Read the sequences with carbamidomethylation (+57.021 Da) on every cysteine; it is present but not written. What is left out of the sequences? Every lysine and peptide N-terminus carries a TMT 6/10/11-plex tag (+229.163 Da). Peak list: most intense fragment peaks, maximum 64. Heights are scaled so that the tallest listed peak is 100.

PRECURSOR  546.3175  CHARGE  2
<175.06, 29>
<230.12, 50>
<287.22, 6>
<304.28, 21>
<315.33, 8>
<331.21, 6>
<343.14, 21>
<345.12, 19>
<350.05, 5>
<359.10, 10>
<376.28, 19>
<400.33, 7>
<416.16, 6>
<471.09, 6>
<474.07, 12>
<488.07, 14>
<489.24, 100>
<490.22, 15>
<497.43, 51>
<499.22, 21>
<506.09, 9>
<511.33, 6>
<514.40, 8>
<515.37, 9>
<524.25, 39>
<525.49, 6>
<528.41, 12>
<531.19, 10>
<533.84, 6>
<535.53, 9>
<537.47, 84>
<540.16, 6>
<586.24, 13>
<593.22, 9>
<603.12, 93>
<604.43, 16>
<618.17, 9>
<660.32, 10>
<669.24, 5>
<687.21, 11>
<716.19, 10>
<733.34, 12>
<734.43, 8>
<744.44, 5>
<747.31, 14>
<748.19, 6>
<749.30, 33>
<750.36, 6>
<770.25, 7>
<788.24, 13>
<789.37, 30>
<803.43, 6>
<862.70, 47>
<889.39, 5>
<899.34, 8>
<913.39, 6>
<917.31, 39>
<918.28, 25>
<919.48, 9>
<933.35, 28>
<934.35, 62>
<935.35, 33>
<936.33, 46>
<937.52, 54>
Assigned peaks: y1 = 175.06; b1 = 343.14; b2 = 400.33; b3 = 499.22; y4 = 506.09; prec-H2O 2+ = 537.47; b4 = 586.24; y5 = 593.22; b5-H2O = 669.24; b5 = 687.21; y7 = 749.30; y7 iso1 = 750.36; b6-H2O = 770.25; a7 = 889.39; b7-H2O = 899.34; b7 = 917.31; b7 iso1 = 918.28
Interpretation: LGVSTTER
Conf.: almost certain, 99%
Formula: C43[13C]4H83N12[15N]O16; Bonds covered: 6 of 7; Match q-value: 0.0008; Protein: Methionine--tRNA ligase, mitochondrial (Mars2, Q499X9); Organism: Mus musculus; Neutral mass: 1090.620 Da; Order not fixed by the main ion series: T6-E7

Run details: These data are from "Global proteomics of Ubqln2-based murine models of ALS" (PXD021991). Species listed for the study: Homo sapiens and Mus musculus. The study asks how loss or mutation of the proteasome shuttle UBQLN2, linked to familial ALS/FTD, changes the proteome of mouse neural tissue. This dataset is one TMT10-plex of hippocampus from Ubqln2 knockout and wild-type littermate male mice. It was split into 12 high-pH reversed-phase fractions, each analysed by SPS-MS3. Sample details: material: hippocampus; tmt channels: Ubqln2 knockout and wild type littermates mixed; method: TMT10-plex SPS-MS3, Orbitrap Fusion; fraction: 5. The digest was prepared with trypsin. Peptide fragmentation: CID. Fragment masses are of low resolution, good to about 0.5 m/z.